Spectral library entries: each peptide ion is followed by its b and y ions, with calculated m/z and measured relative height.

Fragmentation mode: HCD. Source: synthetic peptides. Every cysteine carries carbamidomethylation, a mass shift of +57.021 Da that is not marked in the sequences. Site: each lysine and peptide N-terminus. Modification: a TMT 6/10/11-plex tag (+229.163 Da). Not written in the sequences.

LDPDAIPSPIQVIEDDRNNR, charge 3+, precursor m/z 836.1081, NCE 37
> 458.281, 999 <b2+>
> 741.398, 417 <b5+>
> 280.157, 395 <y4++>
> 854.482, 362 <b6+>
> 670.361, 329 <b4+>
> 826.921, 285 <y14++>
> 1025.022, 285 <y18++>
> 337.670, 274 <y5++>
> 343.254, 198 <b1+>
> 918.982, 198 <y16++>
> 175.119, 132 <y1+>
> 559.306, 132 <y4+>
> 734.879, 110 <y12++>
> 403.205, 88 <y3+>
> 674.333, 77 <y5+>
> 395.184, 66 <y6++>
> 1038.567, 66 <b8+>
> 629.810, 44 <y10++>
> 289.162, 33 <y2+>
> 516.247, 33 <y8++>
> 555.334, 22 <b3+>
> 565.781, 22 <y9++>
> 789.360, 22 <y6+>
> 883.463, 22 <y15++>
> 1082.535, 22 <y19++>
> 459.705, 11 <y7++>
> 778.395, 11 <y13++>
> 1130.555, 11 <y9+>
> 1166.603, 11 <b19++>
> 1248.704, 11 <b10+>

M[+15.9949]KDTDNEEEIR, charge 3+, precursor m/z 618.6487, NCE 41
> 288.203, 999 <y2+>
> 175.119, 666 <y1+>
> 789.374, 484 <y6+>
> 1005.448, 313 <y8+>
> 739.370, 232 <y10++>
> 546.288, 192 <y4+>
> 417.246, 161 <y3+>
> 904.401, 131 <y7+>
> 1120.475, 121 <y9+>
> 654.829, 61 <b7++>
> 425.249, 50 <b3++>
> 533.286, 50 <b5++>
> 675.331, 50 <y5+>
> 590.308, 40 <b6++>
> 719.350, 40 <b8++>

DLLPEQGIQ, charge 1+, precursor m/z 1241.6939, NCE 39
> 345.197, 999 <b1+>
> 458.281, 909 <b2+>
> 571.365, 470 <b3+>
> 147.076, 60 <y1+>
> 797.461, 60 <b5+>
> 925.519, 30 <b6+>
> 982.541, 30 <b7+>
> 668.418, 20 <b4+>
> 671.336, 20 <y6+>
> 260.160, 10 <y2+>
> 445.241, 10 <y4+>

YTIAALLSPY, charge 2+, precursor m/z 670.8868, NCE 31
> 279.134, 999 <y2+>
> 862.524, 849 <b6+>
> 749.440, 739 <b5+>
> 975.608, 470 <b7+>
> 1062.640, 430 <b8+>
> 678.402, 220 <b4+>
> 366.166, 150 <y3+>
> 607.365, 90 <b3+>
> 182.081, 50 <y1+>
> 494.281, 50 <b2+>
> 393.234, 20 <b1+>

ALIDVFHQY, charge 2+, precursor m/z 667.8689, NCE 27
> 577.332, 999 <b8++>
> 888.539, 949 <b6+>
> 513.303, 509 <b7++>
> 642.402, 460 <b4+>
> 741.471, 410 <b5+>
> 1025.598, 290 <b7+>
> 447.199, 270 <y3+>
> 310.140, 140 <y2+>
> 693.336, 120 <y5+>
> 594.267, 60 <y4+>
> 527.375, 50 <b3+>
> 414.291, 40 <b2+>
> 301.207, 30 <b1+>
> 808.362, 10 <y6+>
> 921.446, 10 <y7+>
> 1034.531, 10 <y8+>

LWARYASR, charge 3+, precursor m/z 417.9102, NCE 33
> 496.251, 999 <y4+>
> 529.334, 659 <b2+>
> 343.254, 629 <b1+>
> 333.188, 619 <y3+>
> 175.119, 599 <y1+>
> 378.740, 519 <b4++>
> 539.306, 509 <b7++>
> 455.238, 400 <y7++>
> 600.371, 320 <b3+>
> 495.790, 300 <b6++>
> 262.151, 240 <y2+>
> 362.198, 120 <y6++>
> 460.271, 80 <b5++>
> 248.629, 70 <y4++>
> 326.680, 60 <y5++>

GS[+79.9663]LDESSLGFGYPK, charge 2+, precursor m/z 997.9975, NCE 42
> 473.328, 999 <y2+>
> 376.276, 210 <y1+>
> 287.192, 150 <b1+>
> 693.413, 90 <y4+>
> 636.392, 70 <y3+>
> 897.503, 60 <y6+>
> 682.301, 50 <b4+>
> 454.190, 20 <b2+>
> 840.482, 20 <y5+>
> 811.344, 10 <b5+>
> 1010.587, 10 <y7+>
> 1097.619, 10 <y8+>

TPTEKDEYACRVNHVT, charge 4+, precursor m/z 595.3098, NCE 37
> 675.016, 999 <b13+++>
> 110.071, 539 <immonium H>
> 720.702, 539 <b14+++>
> 565.827, 170 <b6++>
> 630.348, 150 <b7++>
> 331.218, 100 <b1+>
> 219.134, 70 <y2+>
> 603.978, 70 <b11+++>
> 637.001, 50 <b12+++>
> 120.066, 40 <y1+>
> 508.313, 40 <b5++>
> 711.879, 40 <b8++>
> 1012.020, 40 <b13++>
> 658.361, 20 <b4+>
> 747.398, 20 <b9++>
> 356.193, 10 <y3+>
> 683.340, 10 <y15+++>

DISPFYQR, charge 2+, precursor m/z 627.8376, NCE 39
> 345.197, 999 <b1+>
> 175.119, 959 <y1+>
> 545.313, 899 <b3+>
> 789.434, 749 <b5+>
> 910.478, 579 <y7+>
> 458.281, 410 <b2+>
> 797.394, 290 <y6+>
> 710.362, 280 <y5+>
> 952.498, 190 <b6+>
> 303.178, 120 <y2+>
> 466.241, 80 <y3+>
> 1080.556, 80 <b7+>
> 642.366, 70 <b4+>
> 355.685, 10 <y5++>

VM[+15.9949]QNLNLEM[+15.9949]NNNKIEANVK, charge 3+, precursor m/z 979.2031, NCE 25
> 376.276, 999 <y1+>
> 329.239, 400 <b1+>
> 660.424, 400 <y4+>
> 902.551, 400 <y6+>
> 589.387, 200 <y3+>
> 789.467, 200 <y5+>
> 874.990, 200 <y11++>
> 939.511, 200 <y12++>
> 1074.071, 200 <b14++>
> 1138.593, 200 <b15++>
> 1304.185, 200 <y18++>